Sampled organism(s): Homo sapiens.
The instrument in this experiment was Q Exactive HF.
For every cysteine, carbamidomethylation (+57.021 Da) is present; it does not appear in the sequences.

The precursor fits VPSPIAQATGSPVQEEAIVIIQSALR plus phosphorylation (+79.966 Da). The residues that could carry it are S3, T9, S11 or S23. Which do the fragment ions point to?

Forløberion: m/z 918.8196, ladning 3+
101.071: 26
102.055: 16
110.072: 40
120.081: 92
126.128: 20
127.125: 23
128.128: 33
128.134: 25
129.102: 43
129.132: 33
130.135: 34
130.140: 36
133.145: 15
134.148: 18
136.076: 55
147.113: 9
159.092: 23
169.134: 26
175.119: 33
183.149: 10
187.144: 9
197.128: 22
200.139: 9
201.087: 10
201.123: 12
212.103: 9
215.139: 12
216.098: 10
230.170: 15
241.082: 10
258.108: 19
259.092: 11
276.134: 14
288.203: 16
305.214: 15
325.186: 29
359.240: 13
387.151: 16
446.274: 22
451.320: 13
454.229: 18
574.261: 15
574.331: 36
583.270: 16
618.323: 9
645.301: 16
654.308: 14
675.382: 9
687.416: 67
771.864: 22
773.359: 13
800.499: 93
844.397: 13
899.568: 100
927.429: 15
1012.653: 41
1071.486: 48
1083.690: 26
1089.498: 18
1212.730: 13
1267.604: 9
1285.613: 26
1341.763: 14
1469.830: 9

S3 is the site: VPS(+79.97)PIAQATGSPVQEEAIVIIQSALR. The observation of b5+ at 574.261, b6+ at 645.301 and b7+ at 773.359 is consistent with S3 and inconsistent with T9. It is S3, and not S11, that fits b5+ at 574.261, b6+ at 645.301 and b7+ at 773.359. Checked against y6+ at 687.416, y7+ at 800.499 and y8+ at 899.568: S3 fits, no fit for S23.

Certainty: 0.99
Labelled peaks: imm Q at 101.071, imm E at 102.055, a2+ at 169.134, y1+ at 175.119, b2+ at 197.128, internal EA at 201.087, internal QS at 216.098, internal EE-H2O at 241.082, internal QE at 258.108, internal EE at 259.092, y2+ at 288.203, internal PVQ at 325.186, y3+ at 359.240, internal QEE at 387.151, y4+ at 446.274, internal PVQE at 454.229, b5+ at 574.261, y5+ at 574.331, internal PVQEE at 583.270, b6+ at 645.301, internal PVQEEA at 654.308, b7-H3PO4+ at 675.382, y6+ at 687.416, b7+ at 773.359, y7+ at 800.499, b8+ at 844.397, y8+ at 899.568, b9-H2O+ at 927.429, y9+ at 1012.653, b11-H2O+ at 1071.486, y10+ at 1083.690, b11+ at 1089.498, y11+ at 1212.730, b13-H2O+ at 1267.604, b13+ at 1285.613, y12+ at 1341.763, y13+ at 1469.830